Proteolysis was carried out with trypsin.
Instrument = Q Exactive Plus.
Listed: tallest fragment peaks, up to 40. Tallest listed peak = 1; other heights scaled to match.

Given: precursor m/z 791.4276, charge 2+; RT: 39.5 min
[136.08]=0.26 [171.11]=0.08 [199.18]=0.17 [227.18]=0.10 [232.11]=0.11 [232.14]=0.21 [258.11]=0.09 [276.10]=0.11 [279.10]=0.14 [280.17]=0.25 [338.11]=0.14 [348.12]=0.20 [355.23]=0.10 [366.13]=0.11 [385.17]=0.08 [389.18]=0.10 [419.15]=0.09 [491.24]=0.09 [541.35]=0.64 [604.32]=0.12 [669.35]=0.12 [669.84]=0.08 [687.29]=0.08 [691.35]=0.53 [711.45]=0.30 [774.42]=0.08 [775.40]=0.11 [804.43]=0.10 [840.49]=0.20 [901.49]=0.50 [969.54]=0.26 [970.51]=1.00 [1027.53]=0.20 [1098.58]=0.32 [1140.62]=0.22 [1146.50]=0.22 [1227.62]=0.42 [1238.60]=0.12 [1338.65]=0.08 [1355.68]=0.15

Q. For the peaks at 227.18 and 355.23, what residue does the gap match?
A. The gap amounts to 128.05; the matching residue is glutamine (Q) at residue mass 128.06.

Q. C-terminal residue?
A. Residue: arginine (R).

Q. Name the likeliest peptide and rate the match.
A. LLQEEEEGLPLVGR [99%]

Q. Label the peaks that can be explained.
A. a(2) = 199.18 | b(2) = 227.18 | y(2) = 232.14 | b(3) = 355.23 | y(5) = 541.35 | y(7) = 711.45 | y(8) = 840.49 | y(9) = 969.54 | y(10) = 1098.58 | y(11) = 1227.62 | y(12)-17 = 1338.65 | y(12) = 1355.68

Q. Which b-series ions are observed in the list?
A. b2 and b3.